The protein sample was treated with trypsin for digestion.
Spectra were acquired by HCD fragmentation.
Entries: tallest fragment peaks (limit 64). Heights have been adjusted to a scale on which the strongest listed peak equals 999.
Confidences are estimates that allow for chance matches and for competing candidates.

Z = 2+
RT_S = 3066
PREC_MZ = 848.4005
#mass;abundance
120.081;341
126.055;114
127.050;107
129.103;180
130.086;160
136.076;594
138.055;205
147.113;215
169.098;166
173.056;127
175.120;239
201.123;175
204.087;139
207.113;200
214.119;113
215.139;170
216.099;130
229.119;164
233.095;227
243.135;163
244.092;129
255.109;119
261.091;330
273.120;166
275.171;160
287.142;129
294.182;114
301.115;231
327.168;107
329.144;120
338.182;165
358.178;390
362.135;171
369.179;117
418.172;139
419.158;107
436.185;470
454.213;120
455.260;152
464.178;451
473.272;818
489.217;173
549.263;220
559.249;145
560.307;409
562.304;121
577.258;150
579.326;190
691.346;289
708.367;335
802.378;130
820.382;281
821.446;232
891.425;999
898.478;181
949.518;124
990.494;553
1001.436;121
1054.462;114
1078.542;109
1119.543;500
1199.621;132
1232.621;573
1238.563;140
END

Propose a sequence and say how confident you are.
N(deam)GAGYLEVAEMSPTQK
How sure: 99%

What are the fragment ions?
147.113: y1, 275.171: y2, 473.272: y4, 560.307: y5, 691.346: y6, 820.382: y7, 891.425: y8, 990.494: y9, 1119.543: y10, 1232.621: y11, 173.056: b2, 244.092: b3, 301.115: b4, 464.178: b5, 577.258: b6, 129.103: y1-H2O, 130.086: y1-NH3, 455.260: y4-H2O, 802.378: y7-H2O, 559.249: b6-H2O, 216.099: a3, 273.120: a4, 436.185: a5, 549.263: a6, 201.123: internal-EV-CO, 215.139: internal-LE-CO, 229.119: internal-EV, 233.095: internal-EM-CO, 243.135: internal-LE, 261.091: internal-EM, 327.168: internal-PTQ, 419.158: internal-AEMS, 136.076: imm(Y)